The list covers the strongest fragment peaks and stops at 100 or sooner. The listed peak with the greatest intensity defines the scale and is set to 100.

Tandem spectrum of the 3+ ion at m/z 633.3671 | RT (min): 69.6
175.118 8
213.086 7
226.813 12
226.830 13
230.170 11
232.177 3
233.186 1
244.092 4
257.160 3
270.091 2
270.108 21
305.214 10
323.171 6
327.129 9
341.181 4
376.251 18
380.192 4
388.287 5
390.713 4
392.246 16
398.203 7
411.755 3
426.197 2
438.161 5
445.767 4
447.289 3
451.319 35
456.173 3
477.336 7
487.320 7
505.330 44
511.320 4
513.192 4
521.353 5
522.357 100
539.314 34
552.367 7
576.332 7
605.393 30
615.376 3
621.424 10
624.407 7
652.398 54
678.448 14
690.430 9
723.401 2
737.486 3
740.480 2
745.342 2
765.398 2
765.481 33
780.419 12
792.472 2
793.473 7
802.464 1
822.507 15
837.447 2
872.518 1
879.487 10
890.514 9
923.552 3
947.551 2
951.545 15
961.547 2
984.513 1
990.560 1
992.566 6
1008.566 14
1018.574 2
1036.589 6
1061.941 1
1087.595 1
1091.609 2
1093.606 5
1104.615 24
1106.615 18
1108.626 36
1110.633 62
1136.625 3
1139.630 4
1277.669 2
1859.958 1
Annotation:
213.086	internal PD
244.092	internal GEG
270.108	internal GPD
305.214	intact tag
327.129	internal GPDG
376.251	b(1)
445.767	y(6)^2
451.319	y(1)
505.330	y(2)-NH3
511.320	a(2)
522.357	y(2)
539.314	b(2)
621.424	y(3)
624.407	a(3)
652.398	b(3)
678.448	y(4)
737.486	a(4)
765.481	b(4)
793.473	y(5)
822.507	b(5)
872.518	y(6)-H2O
923.552	a(6)
947.551	y(7)
951.545	b(6)
990.560	b(7)-H2O
1008.566	b(7)
1277.669	b(10)
Suggested sequence: [+304.2071]-AYILGEGPDGVAK[+304.2071], probability 99%
Modifications: a TMTpro tag on the N-terminus and a TMTpro tag on K13 | Precursor error: -0.6 ppm | Backbone bonds with an ion: 12 of 12 | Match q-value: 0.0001 | Precursor neutral mass: 1897.079 Da | Stretches of unproven order: none

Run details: Digest: trypsin. Spectrometer: Orbitrap Fusion Lumos.